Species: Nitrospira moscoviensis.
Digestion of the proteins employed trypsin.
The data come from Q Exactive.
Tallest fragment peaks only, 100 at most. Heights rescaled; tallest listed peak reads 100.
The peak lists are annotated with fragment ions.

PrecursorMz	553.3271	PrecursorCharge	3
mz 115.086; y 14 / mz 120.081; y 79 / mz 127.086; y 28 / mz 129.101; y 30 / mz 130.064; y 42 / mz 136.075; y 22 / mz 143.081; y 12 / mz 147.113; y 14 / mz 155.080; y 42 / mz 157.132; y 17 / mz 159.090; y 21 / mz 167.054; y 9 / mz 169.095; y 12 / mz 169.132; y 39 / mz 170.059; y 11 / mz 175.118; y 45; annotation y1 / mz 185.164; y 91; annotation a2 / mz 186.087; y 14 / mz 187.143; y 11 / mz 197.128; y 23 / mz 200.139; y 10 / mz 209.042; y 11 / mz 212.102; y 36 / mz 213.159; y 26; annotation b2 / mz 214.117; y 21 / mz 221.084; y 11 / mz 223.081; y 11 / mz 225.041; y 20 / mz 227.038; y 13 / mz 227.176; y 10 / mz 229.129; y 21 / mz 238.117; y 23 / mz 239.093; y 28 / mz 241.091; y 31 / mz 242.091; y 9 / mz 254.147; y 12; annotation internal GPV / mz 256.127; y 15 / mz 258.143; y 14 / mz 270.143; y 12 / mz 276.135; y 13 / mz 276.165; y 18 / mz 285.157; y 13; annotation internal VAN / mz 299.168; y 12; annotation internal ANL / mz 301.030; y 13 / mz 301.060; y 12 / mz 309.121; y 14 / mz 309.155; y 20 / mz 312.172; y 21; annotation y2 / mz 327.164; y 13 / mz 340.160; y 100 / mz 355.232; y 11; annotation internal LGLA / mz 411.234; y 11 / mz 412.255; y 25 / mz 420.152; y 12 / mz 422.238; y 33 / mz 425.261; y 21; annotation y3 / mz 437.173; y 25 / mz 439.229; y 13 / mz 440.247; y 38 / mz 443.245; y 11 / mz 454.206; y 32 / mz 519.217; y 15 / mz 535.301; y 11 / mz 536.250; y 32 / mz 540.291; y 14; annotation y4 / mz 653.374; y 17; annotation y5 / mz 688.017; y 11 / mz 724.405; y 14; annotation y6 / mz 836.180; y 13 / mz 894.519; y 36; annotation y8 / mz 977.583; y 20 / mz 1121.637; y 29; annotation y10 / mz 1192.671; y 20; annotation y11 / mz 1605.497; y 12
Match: VLGPVANLGLALDIHR
Probability correct: 99%
Mods: none; Calculated mass: 1656.9675 Da; Precursor mass error: -4.9 ppm; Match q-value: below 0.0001; Taxon: Nitrospira moscoviensis; Residues whose order the peaks leave open: V1-L2, G3-V5, N7-L8, G9-L10